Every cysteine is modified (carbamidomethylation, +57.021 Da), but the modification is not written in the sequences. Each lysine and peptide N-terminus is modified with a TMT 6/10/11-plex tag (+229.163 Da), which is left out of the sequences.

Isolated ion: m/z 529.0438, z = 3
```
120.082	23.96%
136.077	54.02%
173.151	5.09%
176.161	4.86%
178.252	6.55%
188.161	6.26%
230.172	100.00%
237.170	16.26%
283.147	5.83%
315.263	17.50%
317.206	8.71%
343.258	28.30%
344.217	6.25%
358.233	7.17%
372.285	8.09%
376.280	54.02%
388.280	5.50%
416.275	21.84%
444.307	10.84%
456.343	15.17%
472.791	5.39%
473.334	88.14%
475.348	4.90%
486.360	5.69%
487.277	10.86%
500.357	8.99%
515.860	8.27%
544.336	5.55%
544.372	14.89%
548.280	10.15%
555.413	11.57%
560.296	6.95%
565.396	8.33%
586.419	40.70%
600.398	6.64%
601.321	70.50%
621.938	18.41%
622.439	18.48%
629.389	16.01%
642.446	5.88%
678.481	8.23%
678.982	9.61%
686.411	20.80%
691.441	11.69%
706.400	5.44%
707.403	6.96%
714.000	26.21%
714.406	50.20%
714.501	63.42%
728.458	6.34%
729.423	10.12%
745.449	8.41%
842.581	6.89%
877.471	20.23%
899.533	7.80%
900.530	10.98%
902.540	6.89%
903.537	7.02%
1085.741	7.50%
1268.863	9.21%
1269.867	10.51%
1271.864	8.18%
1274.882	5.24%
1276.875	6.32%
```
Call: ILVSKPLK [fairly high, 95%]
PTMs: only the fixed ones
Elemental formula: C67[13C]12H140N13[15N]3O16
Matched intensity: 30%
Bonds covered: 6 of 7
Source protein: Peptidase M42 family protein (Dhaf_2767, B8FX72)
Position in protein: 89-96
Residues whose order the peaks leave open: P6-L7
Annotated peaks: 376.280: y1, 586.419: y3, 515.860: y5^2, 565.396: y6^2, 621.938: y7^2, 343.258: b1, 456.343: b2, 555.413: b3, 642.446: b4, 500.357: b5^2, 315.263: a1, 230.172: tag ion, 622.439: y7^2 M+1

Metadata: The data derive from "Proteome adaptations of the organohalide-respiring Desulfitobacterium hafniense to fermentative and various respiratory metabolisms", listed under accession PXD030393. Source species: Desulfitobacterium hafniense DCB-2. Conditions of this sample: strain: DCB-2; material: cells; extract: OFF-Gel peptide fraction; fraction: 12. Proteolysis was carried out with trypsin. Spectra were acquired by HCD fragmentation; the instrument was Orbitrap Fusion Lumos.